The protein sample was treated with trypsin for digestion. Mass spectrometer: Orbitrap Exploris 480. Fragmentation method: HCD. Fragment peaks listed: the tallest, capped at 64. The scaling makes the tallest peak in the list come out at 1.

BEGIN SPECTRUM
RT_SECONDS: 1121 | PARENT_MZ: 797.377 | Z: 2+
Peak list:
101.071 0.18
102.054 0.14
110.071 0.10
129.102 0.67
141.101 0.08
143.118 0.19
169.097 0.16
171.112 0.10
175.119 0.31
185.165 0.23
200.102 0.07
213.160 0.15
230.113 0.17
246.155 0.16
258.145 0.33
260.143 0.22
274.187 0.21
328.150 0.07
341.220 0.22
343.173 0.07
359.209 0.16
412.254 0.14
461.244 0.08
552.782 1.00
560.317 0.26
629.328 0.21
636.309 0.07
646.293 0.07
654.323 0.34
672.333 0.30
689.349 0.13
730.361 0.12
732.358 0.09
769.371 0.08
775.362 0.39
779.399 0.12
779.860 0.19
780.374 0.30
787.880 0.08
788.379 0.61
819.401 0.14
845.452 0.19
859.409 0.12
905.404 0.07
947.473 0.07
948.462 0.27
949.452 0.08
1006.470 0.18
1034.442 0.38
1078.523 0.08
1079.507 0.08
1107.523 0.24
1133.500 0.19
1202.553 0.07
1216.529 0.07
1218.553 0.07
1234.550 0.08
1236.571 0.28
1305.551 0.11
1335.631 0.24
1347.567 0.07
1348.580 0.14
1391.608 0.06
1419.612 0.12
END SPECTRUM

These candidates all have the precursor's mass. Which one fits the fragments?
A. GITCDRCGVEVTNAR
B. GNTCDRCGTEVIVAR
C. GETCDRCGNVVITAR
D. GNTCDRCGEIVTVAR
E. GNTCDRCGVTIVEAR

Option A: GITCDRCGVEVTNAR.

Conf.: 0.99
Fragment annotation:
- 102.05: immonium E
- 143.12: a_2
- 171.11: b_2
- 175.12: y_1
- 246.16: y_2
- 343.17: y_3-NH3
- 461.24: y_4
- 552.78: y_10++
- 560.32: y_5
- 646.29: b_6
- 672.33: y_6-NH3
- 689.35: y_6
- 788.38: precursor-H2O++
- 845.45: y_8
- 905.40: b_9
- 948.46: y_9
- 1034.44: b_10
- 1133.50: b_11
- 1202.55: y_11-NH3
- 1216.53: b_12-H2O
- 1234.55: b_12
- 1305.55: y_12-NH3
- 1348.58: b_13
- 1419.61: b_14
Likely also present: MKVETFETPQDAAK [z=2] - b_2 260.14, b_3 359.21, y_6 629.33, y_8 859.41, y_10 1107.52, y_11 1236.57, y_12 1335.63